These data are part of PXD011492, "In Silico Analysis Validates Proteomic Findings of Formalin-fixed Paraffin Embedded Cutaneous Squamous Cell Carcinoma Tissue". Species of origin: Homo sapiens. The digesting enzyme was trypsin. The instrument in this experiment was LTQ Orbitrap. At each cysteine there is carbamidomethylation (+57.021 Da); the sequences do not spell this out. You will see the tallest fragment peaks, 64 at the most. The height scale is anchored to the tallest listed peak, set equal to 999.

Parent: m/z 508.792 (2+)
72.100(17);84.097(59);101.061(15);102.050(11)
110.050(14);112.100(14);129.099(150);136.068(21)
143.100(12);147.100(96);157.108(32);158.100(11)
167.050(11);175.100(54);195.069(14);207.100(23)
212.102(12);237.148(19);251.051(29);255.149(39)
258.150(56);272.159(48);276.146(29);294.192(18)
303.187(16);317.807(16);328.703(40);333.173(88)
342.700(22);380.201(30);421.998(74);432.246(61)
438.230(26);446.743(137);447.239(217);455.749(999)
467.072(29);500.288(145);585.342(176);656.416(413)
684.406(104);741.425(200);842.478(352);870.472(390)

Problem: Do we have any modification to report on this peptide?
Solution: No, none.

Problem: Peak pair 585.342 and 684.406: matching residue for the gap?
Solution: The gap comes to 99.064. The residue that fits is valine (V), residue mass 99.068.

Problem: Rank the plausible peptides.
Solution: RKATQVGEK
Conf.: 95%

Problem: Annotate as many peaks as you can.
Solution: y3 at 333.173, y4 at 432.246, precursor-NH3(2+) at 500.288, b5 at 585.342, a6 at 656.416, b6 at 684.406, b7 at 741.425, y8-H2O at 842.478, b8 at 870.472

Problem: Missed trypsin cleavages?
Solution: Uncut after R1 and K2; total 2.

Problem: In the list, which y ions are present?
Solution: y3 and y4.